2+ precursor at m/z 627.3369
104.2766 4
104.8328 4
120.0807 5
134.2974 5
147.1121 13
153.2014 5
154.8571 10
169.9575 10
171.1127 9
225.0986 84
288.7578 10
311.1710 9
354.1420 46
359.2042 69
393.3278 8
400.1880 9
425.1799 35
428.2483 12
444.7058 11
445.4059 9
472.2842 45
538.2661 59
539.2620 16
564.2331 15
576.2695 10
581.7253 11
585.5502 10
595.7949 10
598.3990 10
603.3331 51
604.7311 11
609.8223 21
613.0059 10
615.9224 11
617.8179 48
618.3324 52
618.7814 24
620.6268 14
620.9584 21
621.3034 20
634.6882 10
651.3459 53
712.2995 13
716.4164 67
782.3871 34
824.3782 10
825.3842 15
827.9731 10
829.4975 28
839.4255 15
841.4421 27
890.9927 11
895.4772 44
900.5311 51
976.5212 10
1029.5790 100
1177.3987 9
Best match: SHEALLMLPSR (99%)
Mods: none
Calculated mass: 1252.6598 Da
Error: -0.4 ppm
Share of listed intensity explained: 61%
Backbone bonds with an ion: 7 of 10
Peak labels:
359.2042 y3+
472.2842 y4+
603.3331 y5+
716.4164 y6+
829.4975 y7+
900.5311 y8+
1029.5790 y9+
225.0986 b2+
354.1420 b3+
425.1799 b4+
538.2661 b5+
651.3459 b6+
782.3871 b7+
895.4772 b8+
618.3324 parent-H2O++

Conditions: Conditions of this sample: run type: standard. Peptide fragmentation: HCD. These are synthetic peptides, not a digest.